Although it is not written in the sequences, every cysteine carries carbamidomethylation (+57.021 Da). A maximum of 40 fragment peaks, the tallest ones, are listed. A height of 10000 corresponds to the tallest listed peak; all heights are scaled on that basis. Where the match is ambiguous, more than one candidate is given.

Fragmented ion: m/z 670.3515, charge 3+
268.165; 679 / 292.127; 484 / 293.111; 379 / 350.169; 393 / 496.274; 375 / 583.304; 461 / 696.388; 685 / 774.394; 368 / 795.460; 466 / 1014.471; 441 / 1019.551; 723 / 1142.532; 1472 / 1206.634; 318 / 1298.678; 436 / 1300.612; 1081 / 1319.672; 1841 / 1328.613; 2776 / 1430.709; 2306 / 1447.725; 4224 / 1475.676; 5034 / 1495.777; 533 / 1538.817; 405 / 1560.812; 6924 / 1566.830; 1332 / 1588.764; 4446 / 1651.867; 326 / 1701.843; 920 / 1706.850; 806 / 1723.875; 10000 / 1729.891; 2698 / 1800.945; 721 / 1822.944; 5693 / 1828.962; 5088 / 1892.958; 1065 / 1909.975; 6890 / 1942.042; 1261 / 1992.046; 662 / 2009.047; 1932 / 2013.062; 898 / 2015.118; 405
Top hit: VSVYLQNWSHVLSYVSK
Confidence: 0.99
Lower-ranked matches: n/a
PTMs: none
Elemental formula: C94H141N23O26
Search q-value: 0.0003
Source protein: COP9 signalosome complex subunit 1 (Gps1, Q99LD4)
Taxon: Mus musculus
Annotated peaks: 268.165 (b3-H2O+) | 350.169 (SVY internal) | 496.274 (y4+) | 583.304 (y5+) | 696.388 (y6+) | 795.460 (y7+) | 1019.551 (y9+) | 1319.672 (y11+) | 1430.709 (y12-NH3+) | 1447.725 (y12+) | 1495.777 (b13-H2O+) | 1560.812 (y13+) | 1706.850 (y14-NH3+) | 1723.875 (y14+) | 1822.944 (y15+) | 1892.958 (y16-NH3+) | 1909.975 (y16+) | 2009.047 (precursor+)

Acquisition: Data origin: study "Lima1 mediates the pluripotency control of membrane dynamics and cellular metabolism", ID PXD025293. Taxon: Mus musculus. Conditions of this sample: treatment: proximity-dependent biotinylation of Lima1 interactors; extract: anti-biotin antibody enrichment of biotinylated peptides. Protease for the digest: trypsin. The spectra were recorded on timsTOF Pro. Where isotope peaks gave a fragment's charge, it was converted to its singly charged m/z.